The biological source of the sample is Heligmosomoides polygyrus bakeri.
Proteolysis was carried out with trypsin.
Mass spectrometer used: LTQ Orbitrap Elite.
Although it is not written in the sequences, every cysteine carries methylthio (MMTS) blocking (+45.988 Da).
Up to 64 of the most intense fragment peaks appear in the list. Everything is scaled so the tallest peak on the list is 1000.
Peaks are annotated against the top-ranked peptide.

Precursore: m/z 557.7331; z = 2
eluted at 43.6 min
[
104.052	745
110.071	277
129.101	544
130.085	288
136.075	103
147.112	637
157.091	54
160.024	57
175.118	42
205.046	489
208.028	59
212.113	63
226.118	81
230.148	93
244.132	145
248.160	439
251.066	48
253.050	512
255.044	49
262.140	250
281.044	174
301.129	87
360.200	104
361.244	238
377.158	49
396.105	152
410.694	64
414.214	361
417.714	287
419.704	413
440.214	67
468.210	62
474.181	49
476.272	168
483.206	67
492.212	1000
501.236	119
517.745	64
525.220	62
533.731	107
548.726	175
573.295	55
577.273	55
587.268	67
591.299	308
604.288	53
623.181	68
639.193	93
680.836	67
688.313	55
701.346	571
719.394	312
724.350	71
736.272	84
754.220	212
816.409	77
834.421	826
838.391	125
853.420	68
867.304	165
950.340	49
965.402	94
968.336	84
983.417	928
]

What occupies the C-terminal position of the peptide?
Lysine (K).

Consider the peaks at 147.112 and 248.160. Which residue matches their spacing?
The observed gap, 101.048, agrees with the residue mass of threonine (T), 101.048.

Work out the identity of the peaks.
- y1, 147.112
- y2, 248.160
- y3, 361.244
- y4, 476.272
- y5, 591.299
- y6, 719.394
- y6²⁺, 360.200
- y7, 834.421
- y7²⁺, 417.714
- y8, 983.417
- y8²⁺, 492.212
- b2, 281.044
- b5, 639.193
- b6, 754.220
- b7, 867.304
- y1-H2O, 129.101
- y1-NH3, 130.085
- y2-H2O, 230.148
- y7-H2O, 816.409
- y8-H2O, 965.402
- y8-H2O²⁺, 483.206
- b8-H2O, 950.340
- a2, 253.050
- p-H2O²⁺, 548.726
- internal DKDD, 474.181
- Imm-M, 104.052

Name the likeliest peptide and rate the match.
MCDKDDLTK (confidence 99%)

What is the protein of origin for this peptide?
Sushi domain-containing protein (HPBE_LOCUS4422, A0A183FDR1), residues 148 to 156.

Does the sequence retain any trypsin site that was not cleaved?
Count: 1. Location: after K4.

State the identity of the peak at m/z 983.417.
mz=983.417; ion=y8; description=the last 8 residues (CDKDDLTK), charge 1+